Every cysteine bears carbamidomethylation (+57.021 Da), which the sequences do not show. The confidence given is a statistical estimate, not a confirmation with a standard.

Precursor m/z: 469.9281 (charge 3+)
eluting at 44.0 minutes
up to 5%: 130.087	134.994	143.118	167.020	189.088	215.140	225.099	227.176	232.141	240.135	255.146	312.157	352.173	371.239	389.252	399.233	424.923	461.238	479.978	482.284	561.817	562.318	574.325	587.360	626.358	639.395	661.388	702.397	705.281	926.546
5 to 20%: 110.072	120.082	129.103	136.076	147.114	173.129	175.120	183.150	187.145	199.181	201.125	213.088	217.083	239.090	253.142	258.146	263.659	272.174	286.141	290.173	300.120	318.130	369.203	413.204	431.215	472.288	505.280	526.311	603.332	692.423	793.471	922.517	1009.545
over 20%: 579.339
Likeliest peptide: DGILSETIPIHGR
Confidence: 99%
Alternatives: -
Elemental formula: C61H102N18O20 | Bond coverage: 10 of 12 | Source protein: Terminal nucleotidyltransferase 5A (TENT5A, Q96IP4) | Residues: 75-87 | Taxon: Homo sapiens | Precursor neutral mass: 1406.762 Da | Order taken from the database: D1-I3
Ions assigned:
110.07 Imm-H
173.13 internal LS-CO
175.12 y1
187.15 internal TI-CO
189.09 internal SE-CO
199.18 internal IL-CO
201.13 internal LS
215.14 internal TI
217.08 internal SE
227.18 internal IL
232.14 y2
258.15 a3
286.14 b3
290.17 y5 2+
300.12 internal SET-H2O
318.13 internal SET
352.17 y3-NH3
369.20 y3
431.22 internal LSET
482.28 y4
505.28 y9 2+
561.82 y10 2+
562.32 y5-NH3
579.34 y5
692.42 y6
793.47 y7
922.52 y8
1009.55 y9

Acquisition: The sample is from Homo sapiens. The spectra were recorded with HCD fragmentation.